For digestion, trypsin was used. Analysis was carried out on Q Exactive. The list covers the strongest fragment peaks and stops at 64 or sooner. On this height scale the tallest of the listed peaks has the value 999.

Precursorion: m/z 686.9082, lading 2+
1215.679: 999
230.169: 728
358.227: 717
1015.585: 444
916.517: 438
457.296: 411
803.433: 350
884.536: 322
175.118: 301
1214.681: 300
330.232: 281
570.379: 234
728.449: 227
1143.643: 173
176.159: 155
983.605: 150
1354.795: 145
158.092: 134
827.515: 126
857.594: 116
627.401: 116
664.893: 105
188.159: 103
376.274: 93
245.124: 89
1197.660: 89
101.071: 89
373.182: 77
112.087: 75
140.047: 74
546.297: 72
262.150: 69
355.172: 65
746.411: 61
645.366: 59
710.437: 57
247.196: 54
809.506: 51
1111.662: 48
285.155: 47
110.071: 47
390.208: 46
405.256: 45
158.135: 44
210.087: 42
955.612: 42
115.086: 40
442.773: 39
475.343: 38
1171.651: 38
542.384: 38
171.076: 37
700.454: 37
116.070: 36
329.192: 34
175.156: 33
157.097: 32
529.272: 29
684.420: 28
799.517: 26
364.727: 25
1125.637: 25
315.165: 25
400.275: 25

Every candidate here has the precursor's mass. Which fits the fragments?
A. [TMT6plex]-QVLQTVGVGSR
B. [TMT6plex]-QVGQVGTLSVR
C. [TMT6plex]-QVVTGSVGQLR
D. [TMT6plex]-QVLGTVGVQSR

The answer is D, [TMT6plex]-QVLGTVGVQSR. The b and y ion matches total 9 for A, 5 for B, 5 for C and 18 for D.

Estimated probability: 0.99
Annotation:
230.17 → intact tag
358.23 → b1
1015.59 → y10
916.52 → y9
457.30 → b2
803.43 → y8
884.54 → b7
175.12 → y1
330.23 → a1
570.38 → b3
728.45 → b5
983.61 → b8
158.09 → y1-NH3
827.52 → b6
627.40 → b4
245.12 → y2-NH3
101.07 → imm. Q
373.18 → y3-NH3
112.09 → imm. R-NH3
546.30 → y5
262.15 → y2
746.41 → y7
645.37 → y6
710.44 → b5-H2O
809.51 → b6-H2O
1111.66 → b9
285.16 → internal GVQ
390.21 → y3
955.61 → a8
542.38 → a3
700.45 → a5
157.10 → internal VG
529.27 → y5-NH3
799.52 → a6
315.17 → internal VQS